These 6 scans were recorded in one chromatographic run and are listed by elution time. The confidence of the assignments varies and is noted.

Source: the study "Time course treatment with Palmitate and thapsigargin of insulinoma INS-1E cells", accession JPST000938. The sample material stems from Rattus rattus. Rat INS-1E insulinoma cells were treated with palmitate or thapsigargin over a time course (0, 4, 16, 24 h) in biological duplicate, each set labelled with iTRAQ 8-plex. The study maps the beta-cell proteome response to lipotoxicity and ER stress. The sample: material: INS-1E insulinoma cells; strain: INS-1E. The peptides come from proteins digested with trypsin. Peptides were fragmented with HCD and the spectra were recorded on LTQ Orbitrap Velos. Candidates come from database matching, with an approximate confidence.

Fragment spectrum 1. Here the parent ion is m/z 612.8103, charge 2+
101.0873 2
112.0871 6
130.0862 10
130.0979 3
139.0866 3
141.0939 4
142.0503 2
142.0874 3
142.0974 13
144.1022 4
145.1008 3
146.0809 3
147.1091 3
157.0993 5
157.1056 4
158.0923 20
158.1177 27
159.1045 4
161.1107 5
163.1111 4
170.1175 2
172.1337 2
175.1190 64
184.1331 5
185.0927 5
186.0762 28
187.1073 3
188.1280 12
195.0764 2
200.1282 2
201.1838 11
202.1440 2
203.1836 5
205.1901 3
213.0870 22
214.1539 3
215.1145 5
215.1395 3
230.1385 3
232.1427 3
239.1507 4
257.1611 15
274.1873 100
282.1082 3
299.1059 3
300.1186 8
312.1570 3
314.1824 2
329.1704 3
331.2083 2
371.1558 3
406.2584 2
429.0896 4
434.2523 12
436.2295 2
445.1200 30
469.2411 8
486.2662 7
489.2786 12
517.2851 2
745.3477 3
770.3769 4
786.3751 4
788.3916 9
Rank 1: no peptide assigned

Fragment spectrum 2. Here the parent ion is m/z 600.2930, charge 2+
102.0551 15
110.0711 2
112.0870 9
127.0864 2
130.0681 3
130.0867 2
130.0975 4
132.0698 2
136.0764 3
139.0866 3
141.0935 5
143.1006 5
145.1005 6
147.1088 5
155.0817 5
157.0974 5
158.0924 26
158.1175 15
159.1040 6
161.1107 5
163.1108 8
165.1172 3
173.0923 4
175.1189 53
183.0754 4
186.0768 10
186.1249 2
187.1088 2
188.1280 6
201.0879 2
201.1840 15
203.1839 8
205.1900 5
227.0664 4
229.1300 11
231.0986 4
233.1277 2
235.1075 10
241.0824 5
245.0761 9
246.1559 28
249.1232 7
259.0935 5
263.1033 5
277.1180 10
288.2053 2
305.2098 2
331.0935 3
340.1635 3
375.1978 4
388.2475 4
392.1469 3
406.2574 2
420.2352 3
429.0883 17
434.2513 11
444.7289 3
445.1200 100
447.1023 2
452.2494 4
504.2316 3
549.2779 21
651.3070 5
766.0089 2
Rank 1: [iTRAQ8plex]-EDFEEAR [0.95]
Modified residues: an iTRAQ 8-plex tag on the N-terminus; Chemical formula: C44[13C]7H78N13[15N]O19; Backbone bonds with an ion: 6 of 6; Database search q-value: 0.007; Order not shown by the fragments: none
Assigned peaks: y1+ at 175.1189, y2+ at 246.1559, y1-NH3+ at 158.0924, b2+ at 549.2779, immonium E at 102.0551, b1+ at 434.2513, y2-NH3+ at 229.1300, immonium R-NH3 at 112.0870, y5+ at 651.3070, y3+ at 375.1978, y4+ at 504.2316, DFE internal at 392.1469, tag ion at 305.2098, a1+ at 406.2574

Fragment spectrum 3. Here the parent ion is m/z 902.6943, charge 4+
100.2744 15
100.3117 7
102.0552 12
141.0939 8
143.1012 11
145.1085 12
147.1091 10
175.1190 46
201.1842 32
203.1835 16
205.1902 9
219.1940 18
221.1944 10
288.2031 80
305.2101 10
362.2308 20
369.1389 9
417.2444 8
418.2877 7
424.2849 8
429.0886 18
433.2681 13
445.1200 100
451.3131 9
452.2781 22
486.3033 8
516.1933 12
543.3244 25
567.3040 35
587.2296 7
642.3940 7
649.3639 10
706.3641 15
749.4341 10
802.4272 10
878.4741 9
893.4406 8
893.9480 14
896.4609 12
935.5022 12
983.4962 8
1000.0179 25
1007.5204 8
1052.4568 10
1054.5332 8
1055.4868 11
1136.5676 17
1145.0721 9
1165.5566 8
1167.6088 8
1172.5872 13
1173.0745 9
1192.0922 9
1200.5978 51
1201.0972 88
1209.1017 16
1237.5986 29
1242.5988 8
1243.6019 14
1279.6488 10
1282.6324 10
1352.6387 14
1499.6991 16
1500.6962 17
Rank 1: [Acetyl]-AESGEALGTVPEHERILQEIESTDTAC[Carbamidomethyl]VGPTLR [0.90]
Modified residues: acetylation on the N-terminus and carbamidomethylation on C27; Chemical formula: C151H247N43O57S; Backbone bonds with an ion: 8 of 32; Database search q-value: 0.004; Order not shown by the fragments: A1-E5, L7-A26, P30-T31
Assigned peaks: b22-H2O++ isotope at 1201.0972, y2+ at 288.2031, b22-H2O++ at 1200.5978, y1+ at 175.1190, y5+ at 543.3244, b5+ at 516.1933, immonium E at 102.0552, y7+ at 802.4272, b4-H2O+ at 369.1389, y4+ at 486.3033, b6+ at 587.2296, y6+ at 642.3940

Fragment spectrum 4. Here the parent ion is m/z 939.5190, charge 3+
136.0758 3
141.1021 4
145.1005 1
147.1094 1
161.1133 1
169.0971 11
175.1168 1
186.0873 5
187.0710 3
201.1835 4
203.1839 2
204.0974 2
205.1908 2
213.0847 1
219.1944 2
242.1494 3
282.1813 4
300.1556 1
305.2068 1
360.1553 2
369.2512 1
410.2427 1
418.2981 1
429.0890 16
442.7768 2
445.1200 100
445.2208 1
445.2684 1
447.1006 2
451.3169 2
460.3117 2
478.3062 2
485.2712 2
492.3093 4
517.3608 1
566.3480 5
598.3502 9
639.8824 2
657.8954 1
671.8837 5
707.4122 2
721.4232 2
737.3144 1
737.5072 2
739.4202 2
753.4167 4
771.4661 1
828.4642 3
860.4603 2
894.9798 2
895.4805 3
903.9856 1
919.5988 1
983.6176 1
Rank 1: [iTRAQ8plex]-K[iTRAQ8plex]M[Oxidation]VPDFYVDSIADLLPALQG [0.90]
Modified residues: an iTRAQ 8-plex tag on the N-terminus, an iTRAQ 8-plex tag on K1 and oxidation on M2; Chemical formula: C115[13C]14H206N28[15N]2O37S; Backbone bonds with an ion: 10 of 19; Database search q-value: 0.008; Order not shown by the fragments: P4-F6, V8-D9, I11-L14, P16-L18, Q19-G20
Assigned peaks: y6+ at 598.3502, b6++ at 671.8837, y2-H2O+ at 186.0873, b7++ at 753.4167, b3++ at 492.3093, immonium Y at 136.0758, y2-NH3+ at 187.0710, b10-NH3++ at 895.4805, y5+ at 485.2712, y2+ at 204.0974, b9++ at 860.4603, b10-H2O++ at 894.9798, b1+ at 737.5072, b2++ at 442.7768, y3-NH3+ at 300.1556, b3+ at 983.6176, tag ion at 305.2068, b10++ at 903.9856

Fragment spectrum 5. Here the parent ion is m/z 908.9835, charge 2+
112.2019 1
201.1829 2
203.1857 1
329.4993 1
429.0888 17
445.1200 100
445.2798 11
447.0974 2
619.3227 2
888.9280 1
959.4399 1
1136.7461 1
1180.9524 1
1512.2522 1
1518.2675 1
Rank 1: no peptide assigned

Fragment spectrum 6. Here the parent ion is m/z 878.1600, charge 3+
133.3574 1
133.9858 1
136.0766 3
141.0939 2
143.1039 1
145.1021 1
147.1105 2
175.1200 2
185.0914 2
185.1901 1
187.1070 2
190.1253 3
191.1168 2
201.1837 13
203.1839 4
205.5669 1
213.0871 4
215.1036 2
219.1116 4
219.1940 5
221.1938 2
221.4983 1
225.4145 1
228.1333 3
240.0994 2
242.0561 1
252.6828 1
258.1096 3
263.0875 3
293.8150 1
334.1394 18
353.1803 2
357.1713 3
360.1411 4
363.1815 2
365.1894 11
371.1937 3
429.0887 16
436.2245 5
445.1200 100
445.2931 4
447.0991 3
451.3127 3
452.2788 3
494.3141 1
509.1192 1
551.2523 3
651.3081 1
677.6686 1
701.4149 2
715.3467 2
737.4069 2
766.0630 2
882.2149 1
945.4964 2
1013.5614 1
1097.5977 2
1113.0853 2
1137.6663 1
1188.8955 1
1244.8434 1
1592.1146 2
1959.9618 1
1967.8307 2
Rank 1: unassigned